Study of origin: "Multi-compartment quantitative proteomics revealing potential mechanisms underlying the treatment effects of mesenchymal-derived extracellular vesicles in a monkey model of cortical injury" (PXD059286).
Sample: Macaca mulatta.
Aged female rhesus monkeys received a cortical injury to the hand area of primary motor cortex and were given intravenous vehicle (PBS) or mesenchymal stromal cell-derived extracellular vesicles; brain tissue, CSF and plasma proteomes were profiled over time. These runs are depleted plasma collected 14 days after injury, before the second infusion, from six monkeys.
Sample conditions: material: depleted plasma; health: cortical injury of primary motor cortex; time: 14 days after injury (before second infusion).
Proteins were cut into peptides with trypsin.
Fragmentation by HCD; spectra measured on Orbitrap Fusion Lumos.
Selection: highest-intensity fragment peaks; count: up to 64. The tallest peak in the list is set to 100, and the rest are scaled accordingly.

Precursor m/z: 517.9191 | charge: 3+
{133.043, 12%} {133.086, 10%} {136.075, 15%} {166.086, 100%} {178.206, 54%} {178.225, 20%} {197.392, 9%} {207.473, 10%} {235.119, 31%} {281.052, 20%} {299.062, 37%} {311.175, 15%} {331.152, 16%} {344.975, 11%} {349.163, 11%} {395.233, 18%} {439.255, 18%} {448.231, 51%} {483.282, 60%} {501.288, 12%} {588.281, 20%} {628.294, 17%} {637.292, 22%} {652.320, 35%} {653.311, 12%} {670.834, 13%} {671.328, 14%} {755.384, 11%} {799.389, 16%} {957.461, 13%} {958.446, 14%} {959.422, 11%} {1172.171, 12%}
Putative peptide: HPNVFGFC[+57.0215]KADLF (confidence 99%)
Formula: C73H102N18O18S; Monoisotopic mass: 1550.7340 Da; Intensity explained: 45%; Precursor neutral mass: 1550.735 Da; Residues the ladder does not order: H1-P2, K9-D11
Identified fragments:
imm C(cam)	133.043
y1	166.086
b2	235.119
b3-H2O	331.152
b3	349.163
b4	448.231
b11-H2O(2+)	628.294
b11(2+)	637.292
b6	652.320
b7	799.389
y8	957.461
b8	959.422